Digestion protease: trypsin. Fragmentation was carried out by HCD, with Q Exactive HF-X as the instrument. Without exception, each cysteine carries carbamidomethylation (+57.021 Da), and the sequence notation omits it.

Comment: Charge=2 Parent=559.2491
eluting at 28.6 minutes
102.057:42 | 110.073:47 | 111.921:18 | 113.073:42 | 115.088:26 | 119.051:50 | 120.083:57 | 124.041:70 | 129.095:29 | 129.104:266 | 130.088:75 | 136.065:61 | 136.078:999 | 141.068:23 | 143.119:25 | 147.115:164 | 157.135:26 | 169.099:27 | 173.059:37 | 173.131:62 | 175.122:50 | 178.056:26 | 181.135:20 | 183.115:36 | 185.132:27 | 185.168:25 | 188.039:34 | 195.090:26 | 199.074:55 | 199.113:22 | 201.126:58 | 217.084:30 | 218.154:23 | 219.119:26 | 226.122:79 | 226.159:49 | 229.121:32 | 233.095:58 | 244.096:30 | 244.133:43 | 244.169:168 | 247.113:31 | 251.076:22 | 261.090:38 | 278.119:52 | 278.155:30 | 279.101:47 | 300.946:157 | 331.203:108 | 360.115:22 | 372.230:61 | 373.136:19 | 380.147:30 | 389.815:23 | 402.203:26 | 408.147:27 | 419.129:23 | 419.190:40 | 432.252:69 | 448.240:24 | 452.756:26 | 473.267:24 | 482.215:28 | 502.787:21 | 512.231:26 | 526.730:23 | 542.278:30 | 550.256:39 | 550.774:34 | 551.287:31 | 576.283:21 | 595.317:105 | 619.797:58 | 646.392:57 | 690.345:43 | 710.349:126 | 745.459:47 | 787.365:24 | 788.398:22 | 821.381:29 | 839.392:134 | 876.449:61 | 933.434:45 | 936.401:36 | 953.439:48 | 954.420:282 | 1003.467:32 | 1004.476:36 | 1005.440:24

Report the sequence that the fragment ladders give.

The precursor m/z of 559.2491 at charge 2+ translates to a neutral mass of 1116.484 Da.

From the C-terminus, the y series, with water plus one proton (19.018) as its origin:
y1 147.115: +128.097 = K
y2 244.169: +97.054 = P
y3 331.203: +87.034 = S
y4 432.252: +101.049 = T
y5 595.317: +163.065 = Y
y6 710.349: +115.032 = D
y7 839.392: +129.043 = E
y8 954.420: +115.028 = a gap consistent with D
MH+ exceeds the last y ion by 163.07, corresponding to Y

Here is the b series, read from the N-terminus and starting from a proton (1.007):
b2 279.101: +278.094 = a gap consistent with D + Y, or F + M, or M + M(+15.99)
b3 408.147: +129.046 = E

Putting the steps together: Y{115.028}EDYTSPK. This is not a full sequence.

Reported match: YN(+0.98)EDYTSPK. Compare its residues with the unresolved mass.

N(+0.98) weighs 115.027, for the gap of 115.028.
Peptide mass: 1116.461 Da (calculated).

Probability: 95%
Interpreted peaks: 136.078 Imm-Y | 954.420 y8+ | 129.104 y1-H2O+ | 244.169 y2+ | 147.115 y1+ | 839.392 y7+ | 710.349 y6+ | 331.203 y3+ | 595.317 y5+ | 130.088 y1-NH3+ | 432.252 y4+ | 226.159 y2-H2O+ | 279.101 b2+ | 102.057 Imm-E | 261.090 b2-H2O+ | 936.401 y8-H2O+ | 380.147 a3+ | 821.381 y7-H2O+ | 408.147 b3+